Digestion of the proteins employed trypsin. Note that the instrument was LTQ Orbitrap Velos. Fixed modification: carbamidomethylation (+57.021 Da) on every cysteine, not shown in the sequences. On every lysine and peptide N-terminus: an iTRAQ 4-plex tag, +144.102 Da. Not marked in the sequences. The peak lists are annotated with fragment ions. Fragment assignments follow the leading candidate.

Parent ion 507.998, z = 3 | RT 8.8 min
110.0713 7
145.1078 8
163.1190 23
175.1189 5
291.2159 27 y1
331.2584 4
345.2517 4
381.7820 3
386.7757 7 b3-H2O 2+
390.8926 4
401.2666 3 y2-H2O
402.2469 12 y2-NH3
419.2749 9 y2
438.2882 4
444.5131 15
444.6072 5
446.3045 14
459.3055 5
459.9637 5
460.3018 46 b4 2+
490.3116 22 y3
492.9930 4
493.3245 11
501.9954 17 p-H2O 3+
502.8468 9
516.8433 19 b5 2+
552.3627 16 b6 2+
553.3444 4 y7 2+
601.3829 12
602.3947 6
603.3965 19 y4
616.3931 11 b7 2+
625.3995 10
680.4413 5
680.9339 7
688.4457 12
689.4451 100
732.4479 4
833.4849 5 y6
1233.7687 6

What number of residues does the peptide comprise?
Its length is 8 residues.

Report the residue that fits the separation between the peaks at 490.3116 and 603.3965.
Gap 113.0849: leucine or isoleucine (L/I), residue mass 113.0841.

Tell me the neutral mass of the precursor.
Result 1520.972 Da; calc: (m/z − 1.00728) × 3.

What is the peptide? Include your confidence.
KKTELAQK (99%)

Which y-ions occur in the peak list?
y1, y2, y3, y4, y6 and y7.

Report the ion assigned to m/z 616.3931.
mz=616.3931; ion=b7 2+; description=the first 7 residues (KKTELAQ), charge 2+